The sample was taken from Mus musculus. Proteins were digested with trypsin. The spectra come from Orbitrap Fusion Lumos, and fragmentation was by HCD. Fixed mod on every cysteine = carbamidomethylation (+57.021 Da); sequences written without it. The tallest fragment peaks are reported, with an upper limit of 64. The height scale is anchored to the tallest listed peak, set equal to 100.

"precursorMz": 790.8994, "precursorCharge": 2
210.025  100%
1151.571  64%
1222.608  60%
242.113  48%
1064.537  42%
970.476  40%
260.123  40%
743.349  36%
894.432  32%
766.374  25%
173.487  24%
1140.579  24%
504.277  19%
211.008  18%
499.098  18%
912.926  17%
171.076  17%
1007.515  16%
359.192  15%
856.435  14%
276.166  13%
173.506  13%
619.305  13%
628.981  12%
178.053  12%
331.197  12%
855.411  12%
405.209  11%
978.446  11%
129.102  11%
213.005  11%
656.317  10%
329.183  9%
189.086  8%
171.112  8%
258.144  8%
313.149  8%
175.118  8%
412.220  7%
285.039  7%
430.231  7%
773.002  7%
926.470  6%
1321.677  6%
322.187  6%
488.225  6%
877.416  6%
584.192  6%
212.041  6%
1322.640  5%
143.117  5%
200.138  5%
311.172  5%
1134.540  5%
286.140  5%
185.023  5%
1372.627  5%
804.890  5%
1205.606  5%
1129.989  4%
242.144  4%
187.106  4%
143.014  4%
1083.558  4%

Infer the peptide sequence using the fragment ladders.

Precursor m/z 790.8994, charge 2+, neutral mass 1579.784 Da.

y ladder as read from the C-terminus, with water plus a proton (19.018) as the base:
y1 175.118: +156.100 = R
y2 276.166: +101.048 = T
y3 405.209: +129.043 = E
y4 504.277: +99.068 = V
y5 619.305: +115.028 = D
y6 766.374: +147.069 = F
y7 894.432: +128.058 = Q
y8 1007.515: +113.083 = L/I
y9 1064.537: +57.022 = G
y10 1151.571: +87.034 = S
y11 1222.608: +71.037 = A
y12 1321.677: +99.069 = V
From the final y ion to the full peptide (MH+): 259.11 = tentatively C(+57.02) + V, or M + Q, order unknown

b ladder (N-terminus first), start = proton (1.007):
b2 189.086: +188.079 = tentatively G + M, or S + T, order unknown
b3 260.123: +71.037 = A
b4 359.192: +99.069 = V
b5 430.231: +71.039 = A

Reading, N- to C-terminus: [188.079]AVASGLQFDVETR (unresolved stretches are given as masses). L stands for leucine or isoleucine, which have the same mass.

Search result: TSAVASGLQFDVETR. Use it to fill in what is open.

188.079 = TS (calculated 188.080)
Its calculated mass is 1579.784 Da, and the precursor gives 1579.784.

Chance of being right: 99%
Fragment ions: AV-CO internal = 143.117; b2-H2O = 171.076; AV internal = 171.112; y1 = 175.118; b2 = 189.086; b3-H2O = 242.113; SAV internal = 258.144; b3 = 260.123; y2 = 276.166; SAVA internal = 329.183; a4 = 331.197; b4 = 359.192; y3 = 405.209; b5-H2O = 412.220; b5 = 430.231; y4 = 504.277; y5 = 619.305; y6 = 766.374; y7 = 894.432; y8 = 1007.515; y9 = 1064.537; y10-NH3 = 1134.540; y10 = 1151.571; y11 = 1222.608; y12 = 1321.677